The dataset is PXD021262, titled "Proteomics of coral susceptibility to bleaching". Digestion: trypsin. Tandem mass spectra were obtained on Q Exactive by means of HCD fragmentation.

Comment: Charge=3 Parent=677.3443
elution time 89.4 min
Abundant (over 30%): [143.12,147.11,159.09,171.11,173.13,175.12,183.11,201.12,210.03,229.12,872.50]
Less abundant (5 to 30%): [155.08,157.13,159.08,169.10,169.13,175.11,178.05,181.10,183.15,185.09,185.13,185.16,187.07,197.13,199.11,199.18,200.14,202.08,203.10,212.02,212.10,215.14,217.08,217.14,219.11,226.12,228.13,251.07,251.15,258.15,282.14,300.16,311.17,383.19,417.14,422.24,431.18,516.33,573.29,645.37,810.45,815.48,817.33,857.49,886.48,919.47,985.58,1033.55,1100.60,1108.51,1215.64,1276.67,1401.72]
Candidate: EVPTTTWDDIGGLENVKR 0.99
Modifications: none | Molecular formula: C88H140N24O31 | Monoisotopic mass: 2029.0116 Da | Share of listed intensity explained: 36% | Bonds covered: 10 of 17 | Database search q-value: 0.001 | Neutral mass: 2029.011 Da
Ions assigned: 201.12 a2, 872.50 y8, 175.12 y1, 229.12 b2, 159.09 Imm-W, 1215.64 y11, 815.48 y7, 645.37 y5, 516.33 y4, 228.13 int IGG, 1100.60 y10, 282.14 int PTT-H2O, 985.58 y9, 300.16 int PTT, 417.14 int WDD, 1401.72 y12